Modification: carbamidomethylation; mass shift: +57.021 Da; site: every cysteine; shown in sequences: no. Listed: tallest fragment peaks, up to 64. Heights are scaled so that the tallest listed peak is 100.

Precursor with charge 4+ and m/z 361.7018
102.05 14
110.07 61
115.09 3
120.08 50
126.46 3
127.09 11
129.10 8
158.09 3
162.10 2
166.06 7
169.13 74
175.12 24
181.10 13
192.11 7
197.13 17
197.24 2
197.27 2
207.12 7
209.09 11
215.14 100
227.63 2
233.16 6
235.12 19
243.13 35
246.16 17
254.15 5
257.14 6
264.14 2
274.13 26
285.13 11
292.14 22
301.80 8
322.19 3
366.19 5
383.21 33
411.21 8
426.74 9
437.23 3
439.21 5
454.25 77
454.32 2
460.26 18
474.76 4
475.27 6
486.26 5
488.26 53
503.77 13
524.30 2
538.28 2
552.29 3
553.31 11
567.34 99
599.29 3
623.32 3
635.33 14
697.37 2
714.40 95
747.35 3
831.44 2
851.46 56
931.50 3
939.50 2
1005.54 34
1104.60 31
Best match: IEPVGPHFLAHAR 0.99
PTMs: none
Elemental formula: C67H102N20O16
Mass error: -0.1 ppm
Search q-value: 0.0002
Protein's organism: Sordaria macrospora
Observed mass: 1442.778 Da
Specificity: one end was not made by the enzyme
Residues the ladder does not order: I1-E2
Fragment ions: {"immonium E": 102.05, "immonium H": 110.07, "immonium F": 120.08, "y1-NH3": 158.09, "int. PV-CO": 169.13, "y1": 175.12, "y3²⁺": 192.11, "int. PV": 197.13, "int. PH-CO": 207.12, "a2": 215.14, "y4²⁺": 227.63, "int. PH": 235.12, "b2": 243.13, "y2": 246.16, "int. PVG": 254.15, "int. HF-CO": 257.14, "int. HF": 285.13, "int. GPH": 292.14, "int. LAH": 322.19, "y3-NH3": 366.19, "y3": 383.21, "y4-NH3": 437.23, "int. GPHF": 439.21, "y4": 454.25, "y8²⁺": 474.76, "int. PVGPH": 488.26, "y5": 567.34, "int. PVGPHF": 635.33, "y6-NH3": 697.37, "y6": 714.40, "y7": 851.46, "y9": 1005.54, "y10": 1104.60}

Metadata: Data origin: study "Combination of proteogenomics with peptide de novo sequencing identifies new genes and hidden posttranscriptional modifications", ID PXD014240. The sample originates from Sordaria macrospora. Experimental condition: strain: R19027 (wild type); genotype: wild type; genome: PRJNA391581; material: mycelium; time: 7 days; medium: BMM liquid medium; method: trypsin digestion, pH 8. Peptides were generated by digestion with trypsin.